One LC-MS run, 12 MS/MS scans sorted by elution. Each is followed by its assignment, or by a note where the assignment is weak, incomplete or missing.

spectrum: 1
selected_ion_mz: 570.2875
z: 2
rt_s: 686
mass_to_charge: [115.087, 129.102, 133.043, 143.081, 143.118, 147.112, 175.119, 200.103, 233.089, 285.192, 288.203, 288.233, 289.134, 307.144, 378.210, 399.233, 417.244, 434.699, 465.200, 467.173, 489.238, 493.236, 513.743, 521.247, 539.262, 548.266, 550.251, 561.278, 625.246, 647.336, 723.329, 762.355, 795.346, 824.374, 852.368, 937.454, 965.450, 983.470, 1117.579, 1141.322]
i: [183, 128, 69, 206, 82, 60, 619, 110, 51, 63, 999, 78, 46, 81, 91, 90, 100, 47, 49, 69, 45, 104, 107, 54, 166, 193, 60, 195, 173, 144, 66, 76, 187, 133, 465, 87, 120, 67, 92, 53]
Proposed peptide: not identified
Neutral mass: 1138.560 Da

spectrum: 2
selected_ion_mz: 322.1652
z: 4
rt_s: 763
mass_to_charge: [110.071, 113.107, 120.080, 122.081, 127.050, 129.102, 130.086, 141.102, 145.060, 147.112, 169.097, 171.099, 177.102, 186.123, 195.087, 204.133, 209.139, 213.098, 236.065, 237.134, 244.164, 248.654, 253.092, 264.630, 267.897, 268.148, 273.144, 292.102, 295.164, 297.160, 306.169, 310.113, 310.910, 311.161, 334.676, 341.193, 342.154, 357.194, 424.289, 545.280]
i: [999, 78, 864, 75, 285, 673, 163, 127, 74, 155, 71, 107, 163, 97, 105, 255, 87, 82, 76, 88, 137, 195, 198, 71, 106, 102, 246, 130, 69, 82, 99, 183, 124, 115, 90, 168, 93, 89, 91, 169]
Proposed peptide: GDHVFK(cam)GFHGK
Reliability: 70%
Not ruled out: something unlisted (prob. 30%)
Neutral mass: 1284.632 Da
Assignments:
110.071	immonium H
120.080	immonium F
129.102	y1-H2O
130.086	y1-NH3
145.060	a2
147.112	y1
171.099	y3^2
186.123	y2-H2O
195.087	int HG
204.133	y2
209.139	int HV-CO
237.134	int HV
253.092	int DH
264.630	y5-NH3^2
273.144	y5^2
292.102	b3-H2O
310.113	b3
341.193	y3
342.154	int GFH
545.280	y5

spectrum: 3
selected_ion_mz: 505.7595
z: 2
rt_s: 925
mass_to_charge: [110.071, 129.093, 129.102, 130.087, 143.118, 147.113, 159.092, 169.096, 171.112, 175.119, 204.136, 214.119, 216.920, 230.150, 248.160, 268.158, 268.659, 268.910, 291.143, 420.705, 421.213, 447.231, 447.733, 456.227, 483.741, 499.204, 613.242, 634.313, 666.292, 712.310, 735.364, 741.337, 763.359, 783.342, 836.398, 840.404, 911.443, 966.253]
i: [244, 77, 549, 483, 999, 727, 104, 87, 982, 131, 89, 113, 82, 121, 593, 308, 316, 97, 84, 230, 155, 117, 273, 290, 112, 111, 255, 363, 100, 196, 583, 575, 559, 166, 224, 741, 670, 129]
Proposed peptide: VAVNVEETK + a sodium ion in place of a proton (+21.982 Da) (site open)
Reliability: 90%
Not ruled out: -
Neutral mass: 1009.504 Da
Assignments:
129.102	y1-H2O
130.087	y1-NH3
143.118	a2
147.113	y1
171.112	b2
214.119	int VN
230.150	y2-H2O
248.160	y2
420.705	y7^2
456.227	y8^2
634.313	b6
735.364	a7
741.337	y6
763.359	b7
840.404	y7
911.443	y8

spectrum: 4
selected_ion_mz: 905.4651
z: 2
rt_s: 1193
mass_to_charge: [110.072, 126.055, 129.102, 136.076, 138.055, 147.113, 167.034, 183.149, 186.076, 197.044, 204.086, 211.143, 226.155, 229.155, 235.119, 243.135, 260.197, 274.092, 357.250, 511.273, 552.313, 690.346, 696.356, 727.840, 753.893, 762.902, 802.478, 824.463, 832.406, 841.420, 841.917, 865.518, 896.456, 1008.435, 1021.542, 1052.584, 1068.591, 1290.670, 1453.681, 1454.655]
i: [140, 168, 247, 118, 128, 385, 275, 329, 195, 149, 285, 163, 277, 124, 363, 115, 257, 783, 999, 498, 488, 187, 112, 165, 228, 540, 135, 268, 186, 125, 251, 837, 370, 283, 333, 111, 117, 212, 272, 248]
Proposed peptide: VGEPHTHLDGYPKPLK plus a sodium ion in place of a proton (+21.982 Da), site not determined
Reliability: 40%
Not ruled out: something unlisted (prob. 60%)
Neutral mass: 1808.916 Da
Assignments:
110.072	immonium H
129.102	a2
136.076	immonium Y
147.113	y1
260.197	y2
357.250	y3
753.893	y13-H2O^2
762.902	y13^2
802.478	y7
832.406	b15^2
896.456	parent-H2O^2
1008.435	b9
1052.584	y9
1290.670	y11
1453.681	b13

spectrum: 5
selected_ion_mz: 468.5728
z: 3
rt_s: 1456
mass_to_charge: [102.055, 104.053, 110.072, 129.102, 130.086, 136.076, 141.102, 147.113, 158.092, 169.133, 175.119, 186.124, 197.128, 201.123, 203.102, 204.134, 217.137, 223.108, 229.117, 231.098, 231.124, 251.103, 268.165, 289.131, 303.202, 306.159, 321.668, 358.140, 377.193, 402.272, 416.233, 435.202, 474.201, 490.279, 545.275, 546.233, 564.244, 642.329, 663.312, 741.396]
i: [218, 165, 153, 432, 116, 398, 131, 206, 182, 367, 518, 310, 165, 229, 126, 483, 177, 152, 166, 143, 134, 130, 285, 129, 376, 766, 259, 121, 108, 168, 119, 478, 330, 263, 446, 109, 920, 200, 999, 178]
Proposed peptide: VK(cam)MEPVVEEMR
Reliability: 40%
Not ruled out: (cam)-VKMEPVVEEMR (prob. 35%); something unlisted (prob. 25%)
The site of the modification is ambiguous.
Neutral mass: 1402.697 Da
Assignments (top candidate):
102.055	immonium E
104.053	immonium M
158.092	y1-NH3
169.133	int PV-CO
175.119	y1
197.128	int PV
201.123	int VE-CO
229.117	int VE
268.165	b2-NH3
289.131	y2-NH3
306.159	y2
321.668	b5^2
358.140	int MEP
416.233	b3
435.202	y3
545.275	b4
546.233	y4-H2O
564.244	y4
642.329	b5
663.312	y5
741.396	b6

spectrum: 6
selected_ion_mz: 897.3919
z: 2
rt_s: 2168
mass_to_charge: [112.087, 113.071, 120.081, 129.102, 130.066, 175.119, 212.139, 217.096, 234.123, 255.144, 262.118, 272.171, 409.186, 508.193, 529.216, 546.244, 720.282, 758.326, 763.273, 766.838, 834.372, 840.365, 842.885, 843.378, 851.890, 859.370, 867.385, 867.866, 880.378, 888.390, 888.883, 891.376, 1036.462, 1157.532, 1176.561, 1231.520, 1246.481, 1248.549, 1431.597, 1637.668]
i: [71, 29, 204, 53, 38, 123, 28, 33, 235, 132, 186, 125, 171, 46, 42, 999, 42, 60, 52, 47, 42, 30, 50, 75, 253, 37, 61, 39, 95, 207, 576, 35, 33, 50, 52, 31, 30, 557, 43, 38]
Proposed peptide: NFFVC(cam)AFKPDGGC(cam)PR and a sodium ion in place of a proton (+21.982 Da), position not fixed by the fragments
Reliability: 40%
Not ruled out: something unlisted (prob. 60%)
Neutral mass: 1792.769 Da
Assignments:
112.087	immonium R-NH3
120.081	immonium F
175.119	y1
234.123	a2
255.144	y2-NH3
262.118	b2
272.171	y2
409.186	b3
529.216	y5-NH3
546.244	y5
758.326	y13-NH3^2
763.273	y7-NH3
766.838	y13^2
888.390	parent-H2O^2
888.883	parent-NH3^2
891.376	y8-NH3
1231.520	b10-NH3
1248.549	b10

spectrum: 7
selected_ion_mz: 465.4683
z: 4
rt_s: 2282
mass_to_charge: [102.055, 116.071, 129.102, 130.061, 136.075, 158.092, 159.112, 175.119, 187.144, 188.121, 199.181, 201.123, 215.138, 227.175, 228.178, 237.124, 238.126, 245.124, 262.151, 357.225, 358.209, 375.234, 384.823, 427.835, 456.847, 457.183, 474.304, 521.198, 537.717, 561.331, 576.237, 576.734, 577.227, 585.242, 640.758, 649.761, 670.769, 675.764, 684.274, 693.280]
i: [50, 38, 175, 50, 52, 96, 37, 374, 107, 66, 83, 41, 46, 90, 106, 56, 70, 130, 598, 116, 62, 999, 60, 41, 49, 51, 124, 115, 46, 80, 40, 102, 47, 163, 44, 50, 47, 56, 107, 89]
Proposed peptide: KTLVDEVC(cam)ADESVLSR, carrying a calcium ion in place of two protons (+37.947 Da) at an undetermined site
Reliability: 40%
Not ruled out: something unlisted (prob. 60%)
Neutral mass: 1857.844 Da
Assignments:
102.055	immonium E
158.092	y1-NH3
175.119	y1
187.144	int TL-CO
188.121	y3^2
201.123	int LS
215.138	int TL
245.124	y2-NH3
262.151	y2
357.225	y3-H2O
358.209	y3-NH3
375.234	y3
474.304	y4
537.717	y9^2
561.331	y5
576.237	b10-H2O^2
576.734	b10-NH3^2
585.242	b10^2
640.758	b11-H2O^2
649.761	b11^2
684.274	b12-H2O^2
693.280	b12^2

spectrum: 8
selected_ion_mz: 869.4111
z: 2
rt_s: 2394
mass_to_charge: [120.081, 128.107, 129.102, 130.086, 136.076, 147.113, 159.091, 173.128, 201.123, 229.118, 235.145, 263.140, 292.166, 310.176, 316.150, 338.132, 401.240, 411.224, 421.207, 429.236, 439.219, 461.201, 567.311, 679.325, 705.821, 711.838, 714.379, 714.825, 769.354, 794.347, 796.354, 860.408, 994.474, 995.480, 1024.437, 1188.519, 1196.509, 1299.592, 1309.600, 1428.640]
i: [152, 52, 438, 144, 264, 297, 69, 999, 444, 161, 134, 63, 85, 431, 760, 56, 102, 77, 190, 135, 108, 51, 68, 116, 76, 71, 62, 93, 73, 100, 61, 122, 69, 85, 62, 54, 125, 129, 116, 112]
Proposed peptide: SIDLLDDTEFKEYK with a sodium ion in place of a proton (+21.982 Da) (unlocalised)
Reliability: 90%
Not ruled out: -
Protein's organism: Salmo salar | Neutral mass: 1736.808 Da
Assignments:
120.081	immonium F
129.102	y1-H2O
130.086	y1-NH3
136.076	immonium Y
147.113	y1
173.128	a2
201.123	b2
229.118	int ID
292.166	y2-H2O
310.176	y2
316.150	b3
401.240	a4
411.224	b4-H2O
421.207	y3-H2O
429.236	b4
439.219	y3
567.311	y4
679.325	b6
705.821	b12-H2O^2
711.838	y11^2
714.379	y5
714.825	b12^2
769.354	y12^2
794.347	b7
796.354	b13^2
860.408	parent-H2O^2
1024.437	b9
1196.509	y9
1299.592	b11
1309.600	y10
1428.640	b12

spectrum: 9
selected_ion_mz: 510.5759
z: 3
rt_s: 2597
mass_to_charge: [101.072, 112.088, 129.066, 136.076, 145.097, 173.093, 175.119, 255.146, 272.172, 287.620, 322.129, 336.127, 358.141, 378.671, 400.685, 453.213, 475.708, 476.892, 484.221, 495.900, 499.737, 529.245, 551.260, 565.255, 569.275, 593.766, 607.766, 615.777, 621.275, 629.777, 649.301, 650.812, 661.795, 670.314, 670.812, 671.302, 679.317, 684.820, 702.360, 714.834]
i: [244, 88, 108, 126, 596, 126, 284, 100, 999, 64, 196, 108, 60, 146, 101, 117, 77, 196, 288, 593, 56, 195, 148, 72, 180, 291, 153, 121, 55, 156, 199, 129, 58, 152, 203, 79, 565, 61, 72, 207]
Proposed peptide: TAGYGINILGMEPR with a potassium ion in place of a proton (+37.956 Da) (unlocalised)
Reliability: 90%
Not ruled out: -
Protein's organism: Salmo salar | Neutral mass: 1528.706 Da
Assignments:
101.072	int AG-CO
112.088	immonium R-NH3
129.066	int AG
136.076	immonium Y
145.097	a2
173.093	b2
175.119	y1
255.146	y2-NH3
272.172	y2
453.213	y12^3
475.708	y8-NH3^2
476.892	y13^3
484.221	y8^2
569.275	y10^2
650.812	y11^2
670.314	y12-H2O^2
670.812	y12-NH3^2
679.317	y12^2
714.834	y13^2

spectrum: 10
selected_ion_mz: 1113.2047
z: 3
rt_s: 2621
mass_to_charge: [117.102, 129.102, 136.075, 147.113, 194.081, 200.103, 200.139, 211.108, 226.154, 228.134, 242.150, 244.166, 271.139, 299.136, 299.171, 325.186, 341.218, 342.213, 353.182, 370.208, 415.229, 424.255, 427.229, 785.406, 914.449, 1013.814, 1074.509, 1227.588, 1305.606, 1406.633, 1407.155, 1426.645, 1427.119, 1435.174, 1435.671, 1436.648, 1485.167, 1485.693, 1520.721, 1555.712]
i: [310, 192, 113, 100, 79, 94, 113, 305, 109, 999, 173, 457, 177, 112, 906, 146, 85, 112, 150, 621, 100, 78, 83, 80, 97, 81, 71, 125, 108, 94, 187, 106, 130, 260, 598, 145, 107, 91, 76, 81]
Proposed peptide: VQAAVGPMTESLGEGQGQAAKDYIEELQGNPK plus a sodium ion in place of a proton (+21.982 Da), site not determined
Reliability: 40%
Not ruled out: something unlisted (prob. 60%)
Neutral mass: 3336.592 Da
Assignments:
129.102	y1-H2O
136.075	immonium Y
147.113	y1
200.103	int QA
200.139	a2
211.108	b2-NH3
226.154	y2-H2O
228.134	b2
242.150	int LQ
244.166	y2
271.139	int QAA
299.171	b3
325.186	int AVGP
342.213	a4
353.182	b4-NH3
370.208	b4
415.229	y4
785.406	y7
914.449	y8
1013.814	y29^3
1074.509	b22^2
1406.633	y26^2
1426.645	y27-NH3^2
1435.174	y27^2
1435.671	y27^2 iso1
1555.712	b16

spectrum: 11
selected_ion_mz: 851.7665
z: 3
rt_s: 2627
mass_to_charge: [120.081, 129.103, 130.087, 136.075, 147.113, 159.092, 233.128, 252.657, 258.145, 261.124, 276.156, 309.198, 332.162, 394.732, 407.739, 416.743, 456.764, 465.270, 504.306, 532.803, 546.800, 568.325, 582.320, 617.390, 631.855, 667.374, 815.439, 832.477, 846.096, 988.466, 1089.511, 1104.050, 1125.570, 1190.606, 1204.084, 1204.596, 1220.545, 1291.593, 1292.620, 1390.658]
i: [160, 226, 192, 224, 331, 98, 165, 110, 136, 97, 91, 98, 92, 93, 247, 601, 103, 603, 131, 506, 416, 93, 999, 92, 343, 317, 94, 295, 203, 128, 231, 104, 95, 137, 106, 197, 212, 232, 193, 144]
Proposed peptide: unassigned
Neutral mass: 2552.278 Da

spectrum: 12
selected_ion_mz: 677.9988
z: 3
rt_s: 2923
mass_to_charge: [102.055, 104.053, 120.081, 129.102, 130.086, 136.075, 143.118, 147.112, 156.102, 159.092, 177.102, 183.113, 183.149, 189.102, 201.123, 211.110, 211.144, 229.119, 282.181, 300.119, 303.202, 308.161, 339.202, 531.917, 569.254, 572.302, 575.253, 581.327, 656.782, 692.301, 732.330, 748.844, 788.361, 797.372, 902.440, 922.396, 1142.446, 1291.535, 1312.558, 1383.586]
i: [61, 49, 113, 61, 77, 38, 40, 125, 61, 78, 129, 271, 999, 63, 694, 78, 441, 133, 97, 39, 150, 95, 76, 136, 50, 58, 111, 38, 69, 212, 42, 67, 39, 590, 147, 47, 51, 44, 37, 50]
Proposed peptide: EVPLPIAGIEAGMC(cam)GPDGVK plus a sodium ion in place of a proton (+21.982 Da), site not determined
Reliability: 90%
Not ruled out: -
Protein's organism: Salmo salar | Neutral mass: 2030.975 Da
Assignments:
102.055	a1
104.053	immonium M
129.102	y1-H2O
130.086	y1-NH3
147.112	y1
183.149	int PL-CO
201.123	a2
211.110	b2-H2O
211.144	int PL
229.119	b2
282.181	int PIA
303.202	y3
308.161	b3-H2O
339.202	int PIAG
572.302	y6
656.782	y13^2
692.301	y14^2
732.330	y7
748.844	y15^2
788.361	y16-H2O^2
797.372	y16^2
902.440	y18^2
1142.446	y11
1312.558	y13
1383.586	y14

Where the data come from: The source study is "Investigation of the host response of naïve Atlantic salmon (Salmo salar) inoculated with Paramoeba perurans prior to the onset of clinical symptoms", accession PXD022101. The sample material stems from Salmo salar. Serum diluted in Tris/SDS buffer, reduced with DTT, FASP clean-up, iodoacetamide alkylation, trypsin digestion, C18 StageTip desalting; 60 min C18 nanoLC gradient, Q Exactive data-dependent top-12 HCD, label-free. Sample details: material: blood serum. Digestion was done with trypsin. MS/MS on Q Exactive, fragmentation by HCD.